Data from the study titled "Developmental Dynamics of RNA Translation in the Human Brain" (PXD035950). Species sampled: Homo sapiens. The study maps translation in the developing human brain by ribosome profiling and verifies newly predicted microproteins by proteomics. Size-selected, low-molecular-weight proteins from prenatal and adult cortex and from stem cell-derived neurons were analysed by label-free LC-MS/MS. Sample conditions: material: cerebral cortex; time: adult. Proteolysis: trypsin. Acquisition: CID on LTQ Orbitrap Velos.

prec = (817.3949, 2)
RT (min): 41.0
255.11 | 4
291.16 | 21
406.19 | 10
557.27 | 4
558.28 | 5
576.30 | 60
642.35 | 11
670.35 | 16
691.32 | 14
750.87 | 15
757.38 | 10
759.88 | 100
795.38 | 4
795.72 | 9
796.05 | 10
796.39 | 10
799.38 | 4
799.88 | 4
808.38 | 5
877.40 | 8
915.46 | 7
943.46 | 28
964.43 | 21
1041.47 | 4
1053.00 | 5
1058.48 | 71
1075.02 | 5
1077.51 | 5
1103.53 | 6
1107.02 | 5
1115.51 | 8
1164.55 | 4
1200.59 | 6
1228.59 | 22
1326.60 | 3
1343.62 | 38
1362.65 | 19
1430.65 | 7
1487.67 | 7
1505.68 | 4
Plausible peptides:
#1 N(deam)RPTSISWDGLDSGK: near certain
Calculated monoisotopic mass: 1632.7744 Da
Precursor error: +0.5 ppm
Explained intensity: 88%
Backbone bonds with an ion: 13 of 14
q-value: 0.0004
Source protein: Phosphatidylethanolamine-binding protein 1 (PEBP1, P30086)
Location: 48-62
Species: Homo sapiens
Measured neutral mass: 1632.775 Da
Annotation:
ion	m/z
y3	291.16
y4	406.19
y6	576.30
y7	691.32
y8	877.40
y9	964.43
y10	1077.51
y11	1164.55
y13	1362.65
y14++	759.88
b5	557.27
b6	670.35
b7	757.38
b8	943.46
b9	1058.48
b10	1115.51
b11	1228.59
b12	1343.62
b13	1430.65
b14	1487.67
y6-H2O	558.28
y14-H2O++	750.87
b2-NH3	255.11
b12-NH3	1326.60
a6	642.35
a8	915.46
a11	1200.59
parent-H2O++	808.38